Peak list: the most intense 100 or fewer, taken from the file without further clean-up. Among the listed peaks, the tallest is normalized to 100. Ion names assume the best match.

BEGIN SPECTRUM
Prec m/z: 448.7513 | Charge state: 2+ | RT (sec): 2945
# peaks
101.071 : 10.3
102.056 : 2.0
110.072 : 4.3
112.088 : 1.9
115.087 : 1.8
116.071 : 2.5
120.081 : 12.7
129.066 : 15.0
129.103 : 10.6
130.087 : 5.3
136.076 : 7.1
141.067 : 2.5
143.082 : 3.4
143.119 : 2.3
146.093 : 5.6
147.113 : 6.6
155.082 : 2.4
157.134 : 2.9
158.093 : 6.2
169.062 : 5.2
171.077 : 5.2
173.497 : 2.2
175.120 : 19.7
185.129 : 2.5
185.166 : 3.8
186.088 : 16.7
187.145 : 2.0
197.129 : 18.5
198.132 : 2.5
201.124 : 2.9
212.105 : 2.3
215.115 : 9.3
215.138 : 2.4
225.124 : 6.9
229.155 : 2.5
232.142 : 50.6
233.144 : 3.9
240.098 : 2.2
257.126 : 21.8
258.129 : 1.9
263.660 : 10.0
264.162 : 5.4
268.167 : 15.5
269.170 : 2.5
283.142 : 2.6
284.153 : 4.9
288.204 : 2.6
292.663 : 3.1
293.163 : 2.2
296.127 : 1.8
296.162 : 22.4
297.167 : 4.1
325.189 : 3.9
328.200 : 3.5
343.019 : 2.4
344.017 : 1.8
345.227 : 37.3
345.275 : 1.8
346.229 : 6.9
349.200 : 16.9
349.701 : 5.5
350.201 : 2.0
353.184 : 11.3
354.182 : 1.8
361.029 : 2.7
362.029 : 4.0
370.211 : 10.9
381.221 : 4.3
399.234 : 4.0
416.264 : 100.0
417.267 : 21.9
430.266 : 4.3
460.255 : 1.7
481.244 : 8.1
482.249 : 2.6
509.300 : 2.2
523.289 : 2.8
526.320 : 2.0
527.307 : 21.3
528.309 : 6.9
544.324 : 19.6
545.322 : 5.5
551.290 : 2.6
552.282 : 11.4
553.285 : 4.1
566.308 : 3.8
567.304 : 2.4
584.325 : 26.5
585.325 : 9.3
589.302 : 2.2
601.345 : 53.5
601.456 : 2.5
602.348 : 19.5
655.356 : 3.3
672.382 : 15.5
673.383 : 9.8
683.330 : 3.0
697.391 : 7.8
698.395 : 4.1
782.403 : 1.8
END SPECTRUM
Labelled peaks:
y1 +R: 175.120
y2 +G: 232.142
y3 +L: 345.227
y4 +A: 416.264
y5 +Q: 544.324
y6 +G: 601.345
y7 +A: 672.382
b2 +[Gln->pyro-Glu]-QL: 225.124
b3 +A: 296.162
b4 +G: 353.184
b5 +Q: 481.244
b6 +A: 552.282
y1-NH3: 158.093
y2-NH3: 215.115
y3-NH3: 328.200
y4-NH3: 399.234
y6-NH3(2+): 292.663
y7-NH3: 655.356
a2: 197.129
a3: 268.167
a4: 325.189
int(AG): 129.066
int(LA-CO): 157.134
int(LA): 185.129
int(GQ): 186.088
int(AGQ): 257.126
int(LAGQ): 370.211
imm(Q): 101.071
imm(R-NH3): 112.088
a2+i: 198.132
y2+i: 233.144
int(AGQ)+i: 258.129
a3+i: 269.170
y6-NH3(2+)+i: 293.163
b3+i: 297.167
y3+i: 346.229
y4+i: 417.267
b5+i: 482.249
b6+i: 553.285
y6+i: 602.348
y7+i: 673.383
Leading candidate: [Gln->pyro-Glu]-QLAGQALGR - confident, 99%
Modified residues: cyclisation to pyroglutamate on the N-terminus
Elemental formula: C38H65N13O12
Monoisotopic mass: 895.4876 Da
Error: +0.5 ppm
Measured neutral mass: 895.488 Da
Residues whose order the peaks leave open: Q1-L2

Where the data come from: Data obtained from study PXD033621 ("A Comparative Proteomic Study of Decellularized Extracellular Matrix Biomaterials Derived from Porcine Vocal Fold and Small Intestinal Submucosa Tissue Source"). Sampled organism(s): Sus scrofa. Recorded for this sample: material: vocal fold; treatment: decellularized. Peptides were produced with trypsin as the protease. Data acquired on Orbitrap Fusion.